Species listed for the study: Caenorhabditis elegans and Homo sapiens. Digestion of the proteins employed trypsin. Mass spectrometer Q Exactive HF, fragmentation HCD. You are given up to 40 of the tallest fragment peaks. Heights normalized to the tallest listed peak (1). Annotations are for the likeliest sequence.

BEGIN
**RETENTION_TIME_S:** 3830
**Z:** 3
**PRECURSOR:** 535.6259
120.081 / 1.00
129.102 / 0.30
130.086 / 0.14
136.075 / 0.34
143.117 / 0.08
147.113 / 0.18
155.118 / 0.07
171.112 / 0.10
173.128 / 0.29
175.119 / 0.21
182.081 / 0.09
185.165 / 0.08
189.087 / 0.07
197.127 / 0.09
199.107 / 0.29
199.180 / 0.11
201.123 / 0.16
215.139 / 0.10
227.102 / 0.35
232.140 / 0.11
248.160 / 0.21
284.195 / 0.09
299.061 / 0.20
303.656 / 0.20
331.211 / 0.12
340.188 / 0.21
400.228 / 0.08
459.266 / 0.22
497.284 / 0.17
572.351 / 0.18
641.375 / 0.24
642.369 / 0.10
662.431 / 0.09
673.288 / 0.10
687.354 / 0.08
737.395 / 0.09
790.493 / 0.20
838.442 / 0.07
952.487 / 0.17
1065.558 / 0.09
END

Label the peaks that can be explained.
147.113: y1 +K
248.160: y2 +T
737.395: y6
838.442: y7 +T
952.487: y8 +N
1065.558: y9 +L
201.123: b2 +LS
129.102: y1-H2O
130.086: y1-NH3
173.128: a2
340.188: int PEL
120.081: imm(F)

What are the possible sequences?
LSPELLNTGRFETK, 0.99